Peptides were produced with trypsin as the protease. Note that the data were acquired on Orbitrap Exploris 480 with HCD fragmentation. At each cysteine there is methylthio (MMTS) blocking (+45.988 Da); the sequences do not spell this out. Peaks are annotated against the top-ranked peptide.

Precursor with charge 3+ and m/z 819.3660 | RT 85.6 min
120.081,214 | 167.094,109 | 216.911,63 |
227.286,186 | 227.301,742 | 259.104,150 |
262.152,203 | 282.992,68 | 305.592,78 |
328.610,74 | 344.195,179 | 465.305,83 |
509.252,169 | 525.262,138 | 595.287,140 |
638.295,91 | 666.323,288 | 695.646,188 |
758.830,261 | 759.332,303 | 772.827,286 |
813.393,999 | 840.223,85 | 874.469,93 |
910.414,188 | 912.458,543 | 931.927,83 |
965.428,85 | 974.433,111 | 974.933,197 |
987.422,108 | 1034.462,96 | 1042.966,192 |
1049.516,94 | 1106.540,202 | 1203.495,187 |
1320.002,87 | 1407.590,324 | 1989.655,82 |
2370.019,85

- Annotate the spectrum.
  y7 813.39 | y8 912.46 | b14 1407.59 | y6 666.32 | b15 2+ 772.83 | F immonium 120.08 | y2 262.15 | y10 1106.54 | y17 2+ M+1 974.93 | y18 2+ 1042.97 | b12 1203.50 | b6 509.25 | b4 259.10 | y5 595.29 | y9 2+ 525.26 | y17 2+ 974.43 | b10 987.42 | y18-NH3 2+ 1034.46 | y9 1049.52 | b7 638.30 | y17-H2O 2+ 965.43

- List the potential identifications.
  SGGGIHEFSDSQ[Deamidated]FGHVFAFGESR 0.95

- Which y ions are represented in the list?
  y2, y5, y6, y7, y8, y9, y10, y17 and y18.

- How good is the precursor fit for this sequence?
  By calculation the m/z is 819.3682, which means an error of -2.7 ppm.

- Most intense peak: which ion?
  Peak m/z 813.393 -> y7: the last 7 residues (FAFGESR), charge 1+.

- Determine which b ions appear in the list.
  b4, b6, b7, b10, b12, b14 and b15.